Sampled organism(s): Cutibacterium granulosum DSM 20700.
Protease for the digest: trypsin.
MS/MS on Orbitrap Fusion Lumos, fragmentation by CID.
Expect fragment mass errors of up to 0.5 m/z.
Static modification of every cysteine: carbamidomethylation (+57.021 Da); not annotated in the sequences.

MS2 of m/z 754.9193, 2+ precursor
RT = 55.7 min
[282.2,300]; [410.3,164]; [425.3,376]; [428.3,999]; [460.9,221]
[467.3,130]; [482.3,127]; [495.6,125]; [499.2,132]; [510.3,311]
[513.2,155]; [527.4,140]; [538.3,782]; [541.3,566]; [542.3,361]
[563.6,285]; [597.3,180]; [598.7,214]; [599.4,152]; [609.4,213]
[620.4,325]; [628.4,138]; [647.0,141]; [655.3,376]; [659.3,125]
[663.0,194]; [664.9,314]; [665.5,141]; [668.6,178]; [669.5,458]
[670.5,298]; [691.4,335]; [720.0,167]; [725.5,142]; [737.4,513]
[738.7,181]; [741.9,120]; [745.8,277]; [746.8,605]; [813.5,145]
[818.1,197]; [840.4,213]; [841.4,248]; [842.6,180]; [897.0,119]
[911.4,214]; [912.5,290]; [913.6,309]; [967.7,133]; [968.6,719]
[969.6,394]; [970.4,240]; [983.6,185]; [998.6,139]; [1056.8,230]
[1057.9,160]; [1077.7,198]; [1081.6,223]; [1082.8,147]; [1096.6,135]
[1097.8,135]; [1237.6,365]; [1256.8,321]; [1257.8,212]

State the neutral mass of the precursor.
1507.824 Da, obtained as 2 × (m/z − 1.00728).

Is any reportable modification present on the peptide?
No.

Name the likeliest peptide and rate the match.
KISVIGAGSVGSSLAY (99%)

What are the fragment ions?
410.3 → b4-H2O
428.3 → b4
513.2 → a5
541.3 → b5
597.3 → y6
669.5 → b7
745.8 → p-H2O++
746.8 → p-NH3++
813.5 → b9
840.4 → y9
911.4 → y10
912.5 → b10
968.6 → y11
1056.8 → b12
1057.9 → b12 13C
1081.6 → y12
1082.8 → y12 13C
1256.8 → b14
1257.8 → b14 13C

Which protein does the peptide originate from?
L-lactate dehydrogenase (ldh, U1FA75), residues 10 to 25.

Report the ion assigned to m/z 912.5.
The signal at m/z 912.5 is annotated b10: the first 10 residues (KISVIGAGSV), charge 1+.

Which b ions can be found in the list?
b4, b5, b7, b9, b10, b12 and b14.

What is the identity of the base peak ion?
m/z 428.3 is labelled b4, which refers to the first 4 residues (KISV), charge 1+.